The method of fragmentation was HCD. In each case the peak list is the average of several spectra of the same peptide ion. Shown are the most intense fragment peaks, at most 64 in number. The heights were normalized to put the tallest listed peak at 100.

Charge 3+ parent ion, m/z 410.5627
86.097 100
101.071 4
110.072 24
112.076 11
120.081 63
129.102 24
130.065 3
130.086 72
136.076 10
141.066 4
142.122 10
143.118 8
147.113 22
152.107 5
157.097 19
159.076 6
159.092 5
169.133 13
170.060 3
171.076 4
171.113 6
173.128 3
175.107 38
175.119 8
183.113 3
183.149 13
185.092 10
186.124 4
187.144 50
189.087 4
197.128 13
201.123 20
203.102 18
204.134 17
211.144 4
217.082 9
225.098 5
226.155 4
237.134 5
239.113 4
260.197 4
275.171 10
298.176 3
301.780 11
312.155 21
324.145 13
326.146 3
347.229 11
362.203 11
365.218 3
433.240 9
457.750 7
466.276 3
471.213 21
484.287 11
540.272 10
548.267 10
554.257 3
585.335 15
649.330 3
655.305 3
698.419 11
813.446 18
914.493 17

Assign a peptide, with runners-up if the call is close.
TTLTDLTHSLK - almost certain

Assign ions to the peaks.
86.097: imm(L/I), 110.072: imm(H), 129.102: y1-H2O, 130.086: y1-NH3, 147.113: y1, 173.128: int(SL-CO), 175.107: a2, 183.113: int(SL-H2O), 185.092: b2-H2O, 189.087: int(TD-CO), 201.123: int(SL), 203.102: b2, 217.082: int(TD), 225.098: int(HS), 239.113: int(TH), 260.197: y2, 298.176: b3-H2O, 326.146: int(THS), 347.229: y3, 457.750: y8++, 466.276: y4-H2O, 484.287: y4, 585.335: y5, 698.419: y6, 813.446: y7, 914.493: y8

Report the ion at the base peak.
The peak at m/z 86.097 is assigned to imm(L/I), which represents the immonium ion of leucine or isoleucine.

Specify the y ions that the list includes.
y1, y2, y3, y4, y5, y6, y7 and y8.